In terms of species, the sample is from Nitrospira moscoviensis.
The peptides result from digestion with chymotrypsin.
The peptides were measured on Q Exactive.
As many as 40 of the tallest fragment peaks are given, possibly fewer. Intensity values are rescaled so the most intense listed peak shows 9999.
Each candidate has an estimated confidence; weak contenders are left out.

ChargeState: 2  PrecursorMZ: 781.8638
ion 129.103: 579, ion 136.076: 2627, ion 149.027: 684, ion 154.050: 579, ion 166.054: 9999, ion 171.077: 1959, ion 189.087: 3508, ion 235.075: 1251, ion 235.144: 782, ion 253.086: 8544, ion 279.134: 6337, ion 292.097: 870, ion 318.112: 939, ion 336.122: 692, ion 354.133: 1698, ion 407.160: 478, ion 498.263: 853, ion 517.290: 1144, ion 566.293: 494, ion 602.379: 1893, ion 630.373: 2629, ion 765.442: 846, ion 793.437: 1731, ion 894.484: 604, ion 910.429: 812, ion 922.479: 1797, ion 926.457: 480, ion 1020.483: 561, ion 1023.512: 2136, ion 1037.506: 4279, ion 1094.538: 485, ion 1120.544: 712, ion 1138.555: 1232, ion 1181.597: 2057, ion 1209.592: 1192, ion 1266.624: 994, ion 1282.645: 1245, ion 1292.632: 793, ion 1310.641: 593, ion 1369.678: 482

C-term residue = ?
Methionine (M).

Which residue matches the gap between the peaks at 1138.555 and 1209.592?
With a residue mass of 71.037, alanine (A) matches the gap of 71.037.

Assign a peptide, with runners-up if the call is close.
RFVNIYEDTATSM[+15.9949] - 0.99

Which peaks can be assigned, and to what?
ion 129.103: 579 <none>, ion 136.076: 2627 <immonium Y>, ion 149.027: 684 <none>, ion 154.050: 579 <none>, ion 166.054: 9999 <y1+>, ion 171.077: 1959 <none>, ion 189.087: 3508 <y2-CH4SO+>, ion 235.075: 1251 <y2-H2O+>, ion 235.144: 782 <none>, ion 253.086: 8544 <y2+>, ion 279.134: 6337 <none>, ion 292.097: 870 <none>, ion 318.112: 939 <none>, ion 336.122: 692 <y3-H2O+>, ion 354.133: 1698 <y3+>, ion 407.160: 478 <y4-H2O+>, ion 498.263: 853 <none>, ion 517.290: 1144 <b4+>, ion 566.293: 494 <none>, ion 602.379: 1893 <a5+>, ion 630.373: 2629 <b5+>, ion 765.442: 846 <a6+>, ion 793.437: 1731 <b6+>, ion 894.484: 604 <a7+>, ion 910.429: 812 <none>, ion 922.479: 1797 <b7+>, ion 926.457: 480 <none>, ion 1020.483: 561 <b8-NH3+>, ion 1023.512: 2136 <none>, ion 1037.506: 4279 <b8+>, ion 1094.538: 485 <none>, ion 1120.544: 712 <b9-H2O+>, ion 1138.555: 1232 <b9+>, ion 1181.597: 2057 <a10+>, ion 1209.592: 1192 <b10+>, ion 1266.624: 994 <none>, ion 1282.645: 1245 <a11+>, ion 1292.632: 793 <b11-H2O+>, ion 1310.641: 593 <b11+>, ion 1369.678: 482 <none>

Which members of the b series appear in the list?
b4, b5, b6, b7, b8, b9, b10 and b11.

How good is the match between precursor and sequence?
The error is +3.1 ppm, given a calculated m/z of 781.8614.

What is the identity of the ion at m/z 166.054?
m/z: 166.054 | Ion: y1+ | Description: the last residue (M), charge 1+

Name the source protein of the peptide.
Putative Nitrite oxidoreductase, beta subunit (NITMOv2_4027, A0A0K2GHK9), residues 135 to 147; it is shared, with other genes numbering 4.